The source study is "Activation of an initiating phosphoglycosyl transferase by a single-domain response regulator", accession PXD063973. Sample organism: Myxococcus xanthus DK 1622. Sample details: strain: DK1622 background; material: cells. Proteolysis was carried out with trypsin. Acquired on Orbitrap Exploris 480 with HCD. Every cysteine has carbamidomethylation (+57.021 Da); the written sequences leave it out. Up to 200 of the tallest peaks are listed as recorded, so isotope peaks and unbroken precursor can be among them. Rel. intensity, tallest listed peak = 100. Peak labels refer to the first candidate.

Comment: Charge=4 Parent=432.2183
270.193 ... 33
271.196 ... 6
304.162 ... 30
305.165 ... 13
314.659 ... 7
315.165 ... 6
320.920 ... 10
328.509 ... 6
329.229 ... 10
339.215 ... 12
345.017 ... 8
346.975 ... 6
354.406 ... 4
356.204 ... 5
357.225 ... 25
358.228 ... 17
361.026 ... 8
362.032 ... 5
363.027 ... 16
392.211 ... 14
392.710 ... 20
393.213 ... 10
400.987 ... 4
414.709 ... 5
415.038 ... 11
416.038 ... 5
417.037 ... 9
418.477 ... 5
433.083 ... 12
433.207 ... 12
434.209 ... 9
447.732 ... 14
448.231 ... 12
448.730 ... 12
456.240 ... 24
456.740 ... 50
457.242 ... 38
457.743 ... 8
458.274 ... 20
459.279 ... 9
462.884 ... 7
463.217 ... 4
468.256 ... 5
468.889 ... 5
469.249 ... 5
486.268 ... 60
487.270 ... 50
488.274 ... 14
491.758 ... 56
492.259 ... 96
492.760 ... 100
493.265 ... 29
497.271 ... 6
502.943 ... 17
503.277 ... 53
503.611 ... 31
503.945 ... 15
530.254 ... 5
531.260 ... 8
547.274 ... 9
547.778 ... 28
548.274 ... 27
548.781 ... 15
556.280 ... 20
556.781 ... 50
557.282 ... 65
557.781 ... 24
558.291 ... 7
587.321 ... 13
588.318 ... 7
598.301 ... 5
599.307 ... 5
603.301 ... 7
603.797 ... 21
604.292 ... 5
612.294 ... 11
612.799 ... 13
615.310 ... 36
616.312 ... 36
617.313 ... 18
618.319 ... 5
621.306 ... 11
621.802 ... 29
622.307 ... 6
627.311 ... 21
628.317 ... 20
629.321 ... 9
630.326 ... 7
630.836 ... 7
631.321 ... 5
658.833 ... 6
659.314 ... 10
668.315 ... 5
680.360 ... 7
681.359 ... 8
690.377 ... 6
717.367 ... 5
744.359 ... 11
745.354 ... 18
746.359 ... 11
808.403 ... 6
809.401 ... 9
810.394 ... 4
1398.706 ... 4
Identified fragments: 270.193 is b2 | 271.196 is b2 M+1 | 304.162 is y2 | 305.165 is y2 M+1 | 329.229 is a3 | 339.215 is b3-H2O | 356.204 is int AQR | 357.225 is b3 | 392.211 is y6++ | 456.240 is y7++ | 458.274 is a4 | 459.279 is a4 M+1 | 468.256 is b4-H2O | 486.268 is b4 | 491.758 is y8++ | 530.254 is y4 | 547.274 is y9-H2O++ | 556.280 is y9++ | 615.310 is b5 | 627.311 is y5 | 744.359 is b6
Candidates:
1. RISEEEAQRPPEER (prob. 99%)
Molecular formula: C70H116N24O27 | Calculated monoisotopic mass: 1724.8442 Da | Precursor error: -0.0 ppm | Intensity explained: 24% | Cleavages seen: 10 of 13 | Protein match: Ribosomal protein S1 family protein (MXAN_3559, Q1D6H1) | Residues: 407-420 | Precursor neutral mass: 1724.844 Da